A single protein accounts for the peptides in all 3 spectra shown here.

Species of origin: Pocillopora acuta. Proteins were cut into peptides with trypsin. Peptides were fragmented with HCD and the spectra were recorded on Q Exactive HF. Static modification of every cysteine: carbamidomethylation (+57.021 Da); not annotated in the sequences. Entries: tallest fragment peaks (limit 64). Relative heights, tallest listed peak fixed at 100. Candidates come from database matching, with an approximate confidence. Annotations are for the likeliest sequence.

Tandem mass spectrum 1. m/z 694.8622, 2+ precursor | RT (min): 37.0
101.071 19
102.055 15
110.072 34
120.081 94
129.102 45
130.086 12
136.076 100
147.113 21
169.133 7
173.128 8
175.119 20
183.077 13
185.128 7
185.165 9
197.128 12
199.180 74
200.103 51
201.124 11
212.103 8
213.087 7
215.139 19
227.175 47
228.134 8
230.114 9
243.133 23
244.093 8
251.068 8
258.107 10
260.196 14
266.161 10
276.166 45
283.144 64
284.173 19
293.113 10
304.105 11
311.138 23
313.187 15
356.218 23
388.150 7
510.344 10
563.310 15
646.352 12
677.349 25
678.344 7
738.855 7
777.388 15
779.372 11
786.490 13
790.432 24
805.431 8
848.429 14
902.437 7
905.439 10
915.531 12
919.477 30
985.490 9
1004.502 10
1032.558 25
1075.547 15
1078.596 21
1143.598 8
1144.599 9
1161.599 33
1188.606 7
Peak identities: 102.06: imm. E; 110.07: imm. H; 120.08: imm. F; 129.10: y1-H2O; 130.09: y1-NH3; 136.08: imm. Y; 147.11: y1; 266.16: y2-H2O; 283.14: a2; 284.17: y2; 311.14: b2; 510.34: y4; 786.49: y6; 915.53: y7; 1078.60: y8
Putative peptide: YFYEYILLHK - fairly confident

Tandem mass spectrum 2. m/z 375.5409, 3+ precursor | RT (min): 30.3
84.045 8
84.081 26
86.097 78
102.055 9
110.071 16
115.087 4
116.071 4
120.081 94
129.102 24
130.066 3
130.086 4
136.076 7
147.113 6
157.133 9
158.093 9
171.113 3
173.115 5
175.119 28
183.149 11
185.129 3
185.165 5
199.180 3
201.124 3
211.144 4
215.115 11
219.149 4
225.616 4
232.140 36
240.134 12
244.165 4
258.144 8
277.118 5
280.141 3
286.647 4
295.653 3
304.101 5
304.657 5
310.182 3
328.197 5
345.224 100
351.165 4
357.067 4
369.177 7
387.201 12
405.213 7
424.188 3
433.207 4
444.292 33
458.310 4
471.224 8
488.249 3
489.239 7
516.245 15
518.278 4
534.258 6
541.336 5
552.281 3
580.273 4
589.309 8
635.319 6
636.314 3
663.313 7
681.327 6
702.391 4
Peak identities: 84.05: imm. E-H2O; 84.08: imm. K-NH3; 86.10: imm. L/I; 102.06: a1; 120.08: imm. F; 158.09: y1-NH3; 171.11: LG internal; 173.12: y3++; 175.12: y1; 215.12: y2-NH3; 232.14: y2; 240.13: b2-H2O; 258.14: b2; 277.12: EF internal; 328.20: y3-NH3; 345.22: y3; 369.18: b3-H2O; 387.20: KEF-H2O internal; 405.21: KEF internal; 424.19: EFF internal; 444.29: y4; 516.25: b4-H2O; 534.26: b4; 552.28: KEFF internal; 663.31: b5-H2O; 681.33: b5
Putative peptide: EKEFFVLGR - fairly confident

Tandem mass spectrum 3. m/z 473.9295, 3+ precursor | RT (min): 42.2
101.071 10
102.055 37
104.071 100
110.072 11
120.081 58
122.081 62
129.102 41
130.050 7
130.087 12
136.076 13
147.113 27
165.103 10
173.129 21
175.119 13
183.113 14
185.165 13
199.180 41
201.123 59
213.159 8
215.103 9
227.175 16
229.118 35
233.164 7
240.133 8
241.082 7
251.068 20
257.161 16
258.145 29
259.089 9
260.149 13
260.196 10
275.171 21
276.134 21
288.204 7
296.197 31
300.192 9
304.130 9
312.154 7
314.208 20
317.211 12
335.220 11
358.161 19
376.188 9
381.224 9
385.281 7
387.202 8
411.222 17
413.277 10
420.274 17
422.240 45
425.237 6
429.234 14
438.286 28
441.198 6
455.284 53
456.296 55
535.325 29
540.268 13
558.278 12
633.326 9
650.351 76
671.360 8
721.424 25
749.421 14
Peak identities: 101.07: imm. Q; 102.06: imm. E; 120.08: imm. F; 129.10: y1-H2O; 130.09: y1-NH3; 147.11: y1; 173.13: a2; 183.11: b2-H2O; 201.12: b2; 257.16: y2-H2O; 258.15: y2-NH3; 275.17: y2; 296.20: b3-H2O; 300.19: SIV internal; 314.21: b3; 358.16: VEE internal; 376.19: DLF internal; 385.28: a4; 413.28: b4; 422.24: y3; 429.23: SIVE internal; 535.33: y4; 633.33: y5-NH3; 650.35: y5; 671.36: b6; 749.42: y6
Putative peptide: ISIVEEVDLFQK - confident

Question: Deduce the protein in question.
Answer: Uncharacterized protein (PMEA_00019196, A0AAU9X8E0, Pocillopora meandrina).

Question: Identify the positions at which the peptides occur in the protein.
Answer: EKEFFVLGR (38-46), ISIVEEVDLFQK (56-67), YFYEYILLHK (71-80).

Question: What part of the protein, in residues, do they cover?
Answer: Coverage by residue: 31 of 194 (16%).